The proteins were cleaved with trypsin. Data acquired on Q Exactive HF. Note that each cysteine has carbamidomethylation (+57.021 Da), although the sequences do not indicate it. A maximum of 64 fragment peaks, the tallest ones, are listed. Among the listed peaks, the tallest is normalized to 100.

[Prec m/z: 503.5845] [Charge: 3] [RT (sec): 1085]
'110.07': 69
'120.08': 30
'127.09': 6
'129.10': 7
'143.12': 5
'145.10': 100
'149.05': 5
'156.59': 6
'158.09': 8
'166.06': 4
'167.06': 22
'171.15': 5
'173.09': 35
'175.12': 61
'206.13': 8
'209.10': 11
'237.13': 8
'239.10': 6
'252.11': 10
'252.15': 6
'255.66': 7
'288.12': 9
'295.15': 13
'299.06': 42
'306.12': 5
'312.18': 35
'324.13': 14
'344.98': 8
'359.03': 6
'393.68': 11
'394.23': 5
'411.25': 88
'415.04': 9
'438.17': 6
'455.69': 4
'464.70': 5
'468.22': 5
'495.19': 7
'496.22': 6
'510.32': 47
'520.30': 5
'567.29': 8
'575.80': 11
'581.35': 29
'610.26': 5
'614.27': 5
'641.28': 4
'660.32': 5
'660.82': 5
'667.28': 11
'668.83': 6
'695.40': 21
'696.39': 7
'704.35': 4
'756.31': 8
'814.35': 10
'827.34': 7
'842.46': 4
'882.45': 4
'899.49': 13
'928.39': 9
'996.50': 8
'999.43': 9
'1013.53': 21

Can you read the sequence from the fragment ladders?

In neutral form, the 3+ precursor at m/z 503.5845 has a mass of 1507.732 Da.

y series, C-terminal residue first, counted from water plus a proton (19.018):
y1 175.12: +156.10 = R
y2 312.18: +137.06 = H
y3 411.25: +99.07 = V
y4 510.32: +99.07 = V
y5 581.35: +71.03 = A
y6 695.40: +114.05 = N
y7 842.46: +147.06 = F
y8 899.49: +57.03 = G
y9 1013.53: +114.04 = N
What is left from the last y ion to MH+: 495.21 = a stretch that the mass alone does not identify

b series, read from the N-terminus, starting from a proton (1.007):
b2 173.09: +172.08 = maybe A + T; order not shown
b3 288.12: +115.03 = D
b5 496.22: +208.10 = maybe A + H; order not shown
b6 610.26: +114.04 = N
b7 667.28: +57.02 = G
b8 814.35: +147.07 = F
b9 928.39: +114.04 = N
b10 999.43: +71.04 = A

That gives <172.08>D<208.10>NGFNAVVHR; these steps do not settle the rest.

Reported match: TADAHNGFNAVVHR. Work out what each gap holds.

The gap of 172.08 is TA, calculated 172.085.
The gap of 208.10 is AH, calculated 208.096.
Whole peptide: calculated 1507.728 Da, measured 1507.732.

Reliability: almost certain
Fragment assignments:
mz,ion
110.07,imm. H
120.08,imm. F
145.10,a2
156.59,y2(2+)
158.09,y1-NH3
173.09,b2
175.12,y1
206.13,y3(2+)
209.10,int AH
237.13,int VH
252.11,int HN
255.66,y4(2+)
288.12,b3
295.15,y2-NH3
312.18,y2
324.13,int DAH
411.25,y3
438.17,int DAHN
455.69,b9-H2O(2+)
464.70,b9(2+)
468.22,a5
496.22,b5
510.32,y4
567.29,y10-NH3(2+)
575.80,y10(2+)
581.35,y5
610.26,b6
660.32,y12-NH3(2+)
660.82,y12-NH3(2+)+i
667.28,b7
668.83,y12(2+)
695.40,y6
704.35,y13(2+)
814.35,b8
842.46,y7
882.45,y8-NH3
899.49,y8
928.39,b9
996.50,y9-NH3
999.43,b10
1013.53,y9